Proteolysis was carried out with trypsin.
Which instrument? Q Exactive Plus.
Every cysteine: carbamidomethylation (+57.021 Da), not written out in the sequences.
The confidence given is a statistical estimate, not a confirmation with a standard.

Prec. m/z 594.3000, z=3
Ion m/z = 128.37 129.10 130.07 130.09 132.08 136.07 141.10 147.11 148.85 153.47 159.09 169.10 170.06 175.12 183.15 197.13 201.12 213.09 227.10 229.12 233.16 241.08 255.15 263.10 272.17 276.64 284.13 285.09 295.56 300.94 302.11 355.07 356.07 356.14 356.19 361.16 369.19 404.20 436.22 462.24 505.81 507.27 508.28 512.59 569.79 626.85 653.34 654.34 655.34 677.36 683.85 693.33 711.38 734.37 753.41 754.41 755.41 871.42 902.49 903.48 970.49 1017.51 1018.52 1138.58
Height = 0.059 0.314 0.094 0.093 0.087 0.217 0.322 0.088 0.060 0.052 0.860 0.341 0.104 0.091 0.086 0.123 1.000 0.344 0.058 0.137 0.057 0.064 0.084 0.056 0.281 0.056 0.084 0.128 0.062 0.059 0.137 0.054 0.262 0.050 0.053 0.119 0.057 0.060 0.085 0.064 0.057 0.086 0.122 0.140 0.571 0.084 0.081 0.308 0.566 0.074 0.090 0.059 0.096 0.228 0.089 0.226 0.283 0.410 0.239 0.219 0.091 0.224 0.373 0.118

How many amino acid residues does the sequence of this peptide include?
A total of 17 residues.

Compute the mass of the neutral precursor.
First m/z − 1.00728, then × 3: 1779.878 Da.

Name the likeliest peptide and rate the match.
DLWDLPAVHGTEGATAK
Assignment confidence: near certain, 99%

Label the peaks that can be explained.
- 129.10: y1-H2O
- 130.09: y1-NH3
- 147.11: y1
- 159.09: imm(W)
- 201.12: a2
- 229.12: b2
- 436.22: y9++
- 569.79: y12++
- 683.85: y14++
- 734.37: y8
- 871.42: y9
- 970.49: y10
- 1138.58: y12

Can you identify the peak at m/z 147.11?
Ion: y1. m/z: 147.11. Corresponds to the last residue (K), charge 1+.

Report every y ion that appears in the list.
y1, y8, y9, y10, y12 and y14.